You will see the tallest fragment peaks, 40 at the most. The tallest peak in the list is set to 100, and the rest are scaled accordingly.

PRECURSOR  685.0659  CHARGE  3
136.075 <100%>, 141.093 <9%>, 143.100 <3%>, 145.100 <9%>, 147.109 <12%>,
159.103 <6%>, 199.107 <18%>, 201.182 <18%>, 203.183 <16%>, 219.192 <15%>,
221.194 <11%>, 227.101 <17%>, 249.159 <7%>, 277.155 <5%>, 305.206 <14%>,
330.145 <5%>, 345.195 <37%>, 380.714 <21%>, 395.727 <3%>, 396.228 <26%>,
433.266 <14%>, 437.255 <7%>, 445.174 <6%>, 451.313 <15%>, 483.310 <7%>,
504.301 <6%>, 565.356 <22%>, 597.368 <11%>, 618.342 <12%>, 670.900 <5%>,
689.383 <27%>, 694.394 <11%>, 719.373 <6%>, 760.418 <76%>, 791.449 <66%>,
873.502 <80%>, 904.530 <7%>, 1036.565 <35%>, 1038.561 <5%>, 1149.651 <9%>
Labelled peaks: 451.313 (y_1+ +K(itraq8)), 565.356 (y_2+ +N), 694.394 (y_3+ +E), 791.449 (y_4+ +P), 396.228 (y_4++), 904.530 (y_5+ +L), 433.266 (b_1+ +(itraq8)-Q), 504.301 (b_2+ +A), 618.342 (b_3+ +N), 689.383 (b_4+ +A), 760.418 (b_5+ +A), 873.502 (b_6+ +I), 1036.565 (b_7+ +Y), 1149.651 (b_8+ +L), 199.107 (PE-CO internal), 227.101 (PE internal), 136.075 (imm Y)
ID: (itraq8)-QANAAIYLLPENK(itraq8), probability 99%
Chemical formula: C79[13C]14H153N23[15N]2O26; Theoretical neutral mass: 2052.1829 Da; Mass error: -3.4 ppm

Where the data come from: Sample: Trichinella pseudospiralis. Conditions of this sample: material: excretory-secretory products of muscle larvae; time: muscle larva stage; isolates mixed: USA, Australia, Russia (2 channels each). Enzyme used for proteolysis: trypsin. Instrument for these spectra: Q Exactive.